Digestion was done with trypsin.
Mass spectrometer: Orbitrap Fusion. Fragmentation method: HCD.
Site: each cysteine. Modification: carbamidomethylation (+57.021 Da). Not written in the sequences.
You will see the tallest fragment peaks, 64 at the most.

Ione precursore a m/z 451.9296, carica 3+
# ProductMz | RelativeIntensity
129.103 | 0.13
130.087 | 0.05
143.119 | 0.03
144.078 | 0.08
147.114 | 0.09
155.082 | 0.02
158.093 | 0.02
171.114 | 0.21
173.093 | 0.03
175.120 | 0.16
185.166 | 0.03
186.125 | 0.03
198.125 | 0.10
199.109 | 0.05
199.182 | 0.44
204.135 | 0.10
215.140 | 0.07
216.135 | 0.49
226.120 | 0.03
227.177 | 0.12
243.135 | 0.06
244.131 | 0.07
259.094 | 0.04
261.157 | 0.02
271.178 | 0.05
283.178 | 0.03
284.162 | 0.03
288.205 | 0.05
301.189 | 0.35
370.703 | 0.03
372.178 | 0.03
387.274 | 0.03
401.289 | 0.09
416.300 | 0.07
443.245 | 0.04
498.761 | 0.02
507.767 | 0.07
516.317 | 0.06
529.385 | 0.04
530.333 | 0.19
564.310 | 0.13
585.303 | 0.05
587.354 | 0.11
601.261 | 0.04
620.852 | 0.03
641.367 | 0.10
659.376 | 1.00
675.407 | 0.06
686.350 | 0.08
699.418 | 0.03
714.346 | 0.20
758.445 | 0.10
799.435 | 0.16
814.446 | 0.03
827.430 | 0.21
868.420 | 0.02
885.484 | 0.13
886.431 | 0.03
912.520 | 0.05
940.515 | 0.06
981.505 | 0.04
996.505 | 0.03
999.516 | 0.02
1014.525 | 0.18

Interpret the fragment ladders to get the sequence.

For the precursor at m/z 451.9296 in charge state 3+, the neutral mass is 1352.767 Da.

y series, reading in from the C-terminus, initial value water plus a proton (19.018):
y1 147.114: +128.096 = K
y2 204.135: +57.021 = G
y3 301.189: +97.054 = P
y(n) 699.418: +398.229 = a gap, not read here
y(n) 814.446: +115.028 = D
y(n) 885.484: +71.038 = A
y(n) 1014.525: +129.041 = E
Gap between the last y ion and the whole peptide (MH+): 339.25 = a gap, not read here

b-ion ladder, read starting at the N-terminus, from a single proton (1.007):
b2 227.177: +226.170 = maybe L/I + L/I
b(n) 940.515: +713.338 = a gap, not read here

b 227.177 plus y 1014.525 differs from the neutral mass plus two protons by 113.08 = L/I
b 940.515 plus y 699.418 differs from the neutral mass plus two protons by 285.15 = a mass that would fit E + R, or V + W
b 940.515 plus y 301.189 differs from the neutral mass plus two protons by 113.08 = L/I

What the steps support is <226.170>LEAD<285.15>LPGK; they leave the rest open. Each L may be isoleucine.

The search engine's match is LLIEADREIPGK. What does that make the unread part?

The gap of 226.170 is LL, calculated 226.168.
The gap of 285.15 is RE, calculated 285.144.
The whole peptide comes to 1352.766 Da, against 1352.767 measured.

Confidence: firm, 99%
Fragment assignments: 147.114 (y1+), 204.135 (y2+), 301.189 (y3+), 699.418 (y6+), 814.446 (y7+), 885.484 (y8+), 443.245 (y8++), 1014.525 (y9+), 507.767 (y9++), 564.310 (y10++), 620.852 (y11++), 227.177 (b2+), 940.515 (b8+), 129.103 (y1-H2O+), 130.087 (y1-NH3+), 186.125 (y2-H2O+), 283.178 (y3-H2O+), 284.162 (y3-NH3+), 498.761 (y9-H2O++), 199.182 (a2+), 912.520 (a8+)